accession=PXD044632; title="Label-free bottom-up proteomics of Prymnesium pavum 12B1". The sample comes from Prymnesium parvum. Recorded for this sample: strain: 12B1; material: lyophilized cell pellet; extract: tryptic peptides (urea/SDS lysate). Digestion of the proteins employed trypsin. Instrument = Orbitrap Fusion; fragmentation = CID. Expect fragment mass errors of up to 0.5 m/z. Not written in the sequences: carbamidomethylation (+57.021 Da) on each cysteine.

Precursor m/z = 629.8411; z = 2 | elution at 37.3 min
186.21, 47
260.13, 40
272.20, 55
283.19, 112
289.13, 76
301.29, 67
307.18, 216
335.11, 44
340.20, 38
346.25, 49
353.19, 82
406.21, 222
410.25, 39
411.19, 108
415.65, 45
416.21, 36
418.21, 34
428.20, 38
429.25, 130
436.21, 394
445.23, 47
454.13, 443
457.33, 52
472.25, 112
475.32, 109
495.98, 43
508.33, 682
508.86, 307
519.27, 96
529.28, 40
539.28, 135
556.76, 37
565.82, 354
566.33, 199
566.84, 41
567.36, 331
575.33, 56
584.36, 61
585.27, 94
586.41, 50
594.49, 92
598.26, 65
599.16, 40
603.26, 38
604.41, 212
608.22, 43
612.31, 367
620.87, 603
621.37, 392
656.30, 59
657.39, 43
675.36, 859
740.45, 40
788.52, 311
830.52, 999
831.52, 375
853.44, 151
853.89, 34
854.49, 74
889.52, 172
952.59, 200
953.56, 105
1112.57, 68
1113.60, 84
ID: AGN(+0.98)GKPTLIVCK (high)
Modifications: deamidation on N3; Chemical formula: C54H95N15O17S; Precursor mass error: -5.9 ppm; Intensity explained: 45%; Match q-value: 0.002; Organism: Prymnesium parvum; Residues whose order the peaks leave open: P6-L8
What each peak is:
b4-H2O	283.19
y2-H2O	289.13
b4	301.29
y2	307.18
y3	406.21
b5-H2O	411.19
b5	429.25
y9(2+)	508.33
y4	519.27
y10(2+)	565.82
y11(2+)	594.49
prec-H2O(2+)	620.87
b8	740.45
y7	830.52
y7+i	831.52
b9	853.44
b10	952.59
b10+i	953.56
b11	1112.57
y10-NH3	1113.60